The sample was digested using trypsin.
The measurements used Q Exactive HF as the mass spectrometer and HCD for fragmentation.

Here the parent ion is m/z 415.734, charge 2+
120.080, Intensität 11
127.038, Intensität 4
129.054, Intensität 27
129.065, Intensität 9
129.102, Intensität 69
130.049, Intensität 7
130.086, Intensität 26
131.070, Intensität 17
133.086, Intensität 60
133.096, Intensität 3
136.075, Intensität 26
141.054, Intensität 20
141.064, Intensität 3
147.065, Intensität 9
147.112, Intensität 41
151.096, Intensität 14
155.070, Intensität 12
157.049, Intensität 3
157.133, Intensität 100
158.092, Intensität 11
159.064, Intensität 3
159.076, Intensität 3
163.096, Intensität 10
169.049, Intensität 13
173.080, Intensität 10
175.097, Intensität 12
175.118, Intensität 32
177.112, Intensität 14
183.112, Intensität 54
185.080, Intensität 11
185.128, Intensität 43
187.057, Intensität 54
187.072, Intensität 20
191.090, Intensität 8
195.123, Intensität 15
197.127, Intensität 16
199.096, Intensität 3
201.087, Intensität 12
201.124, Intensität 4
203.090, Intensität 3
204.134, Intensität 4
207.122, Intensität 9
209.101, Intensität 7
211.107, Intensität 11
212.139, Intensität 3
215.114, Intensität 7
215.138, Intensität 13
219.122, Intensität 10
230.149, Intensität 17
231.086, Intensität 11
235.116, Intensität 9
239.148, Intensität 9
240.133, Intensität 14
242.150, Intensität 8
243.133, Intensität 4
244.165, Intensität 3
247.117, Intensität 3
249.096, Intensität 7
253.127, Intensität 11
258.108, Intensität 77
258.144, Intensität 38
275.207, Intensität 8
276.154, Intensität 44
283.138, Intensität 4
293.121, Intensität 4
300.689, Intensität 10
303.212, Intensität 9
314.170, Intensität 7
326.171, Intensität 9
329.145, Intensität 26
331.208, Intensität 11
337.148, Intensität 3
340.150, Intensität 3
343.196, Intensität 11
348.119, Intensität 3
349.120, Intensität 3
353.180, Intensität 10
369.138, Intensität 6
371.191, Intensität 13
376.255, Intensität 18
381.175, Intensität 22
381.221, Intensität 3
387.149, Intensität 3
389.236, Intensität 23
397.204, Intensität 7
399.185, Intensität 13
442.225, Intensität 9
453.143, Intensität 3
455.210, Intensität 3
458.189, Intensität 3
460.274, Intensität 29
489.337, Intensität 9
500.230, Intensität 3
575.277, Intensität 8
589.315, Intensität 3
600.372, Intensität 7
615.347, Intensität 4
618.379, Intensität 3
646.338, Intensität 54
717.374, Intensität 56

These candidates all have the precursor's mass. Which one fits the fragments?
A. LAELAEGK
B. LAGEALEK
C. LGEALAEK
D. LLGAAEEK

Answer: B
Ion matches (b and y): 6 for A, 11 for B, 5 for C and 3 for D.

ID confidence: confident, 99%
Assignments:
- 129.102: y1-H2O
- 130.086: y1-NH3
- 147.112: y1
- 157.133: a2
- 185.128: b2
- 242.150: b3
- 258.108: internal AGE
- 258.144: y2-H2O
- 276.154: y2
- 314.170: internal EAL
- 329.145: internal AGEA
- 343.196: a4
- 353.180: b4-H2O
- 371.191: b4
- 389.236: y3
- 442.225: b5
- 460.274: y4
- 589.315: y5
- 646.338: y6
- 717.374: y7